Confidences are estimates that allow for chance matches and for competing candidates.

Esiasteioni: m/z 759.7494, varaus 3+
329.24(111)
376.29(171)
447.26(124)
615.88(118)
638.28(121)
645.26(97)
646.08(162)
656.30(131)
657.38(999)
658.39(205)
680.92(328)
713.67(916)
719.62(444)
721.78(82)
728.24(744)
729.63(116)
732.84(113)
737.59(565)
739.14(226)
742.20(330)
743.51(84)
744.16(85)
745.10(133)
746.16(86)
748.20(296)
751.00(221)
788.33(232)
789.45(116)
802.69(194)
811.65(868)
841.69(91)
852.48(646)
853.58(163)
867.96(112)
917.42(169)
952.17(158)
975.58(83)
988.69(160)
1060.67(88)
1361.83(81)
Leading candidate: (+229.16)-LLAEPVPGIK(+42.01)AEPDESNAR, probability 90%
Modifications: a TMT 6/10/11-plex tag on the N-terminus and acetylation on K10 | Chemical formula: C97[13C]4H166N25[15N]O33 | Theoretical neutral mass: 2276.2215 Da | Share of listed intensity explained: 38%
Fragment annotation:
329.24(111) = unassigned
376.29(171) = unassigned
447.26(124) = y4
615.88(118) = unassigned
638.28(121) = unassigned
645.26(97) = b10(2+)
646.08(162) = unassigned
656.30(131) = unassigned
657.38(999) = unassigned
658.39(205) = unassigned
680.92(328) = b11(2+)
713.67(916) = y13(2+)
719.62(444) = unassigned
721.78(82) = unassigned
728.24(744) = unassigned
729.63(116) = unassigned
732.84(113) = unassigned
737.59(565) = unassigned
739.14(226) = unassigned
742.20(330) = unassigned
743.51(84) = unassigned
744.16(85) = unassigned
745.10(133) = unassigned
746.16(86) = unassigned
748.20(296) = unassigned
751.00(221) = unassigned
788.33(232) = y7
789.45(116) = y7+i
802.69(194) = unassigned
811.65(868) = y15(2+)
841.69(91) = unassigned
852.48(646) = b6
853.58(163) = b6+i
867.96(112) = unassigned
917.42(169) = y8
952.17(158) = unassigned
975.58(83) = unassigned
988.69(160) = b8-H2O
1060.67(88) = unassigned
1361.83(81) = unassigned

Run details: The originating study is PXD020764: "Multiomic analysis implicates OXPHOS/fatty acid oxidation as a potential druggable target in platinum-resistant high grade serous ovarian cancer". The biological source of the sample is Homo sapiens. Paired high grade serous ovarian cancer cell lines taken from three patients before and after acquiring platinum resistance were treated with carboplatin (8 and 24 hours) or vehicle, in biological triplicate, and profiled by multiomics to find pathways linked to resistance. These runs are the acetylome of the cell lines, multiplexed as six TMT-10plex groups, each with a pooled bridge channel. Conditions of this sample: material: cells; health: high grade serous ovarian cancer; extract: acetyl-lysine peptide enrichment (acetylome); multiplexed conditions: cell line pairs (platinum-sensitive and resistant), carboplatin 8 h, 24 h or vehicle, plus bridge channel. The sample was digested using trypsin. Instrument used: Orbitrap Fusion. Fragmentation used: CID. Expect fragment mass errors of up to 0.5 m/z.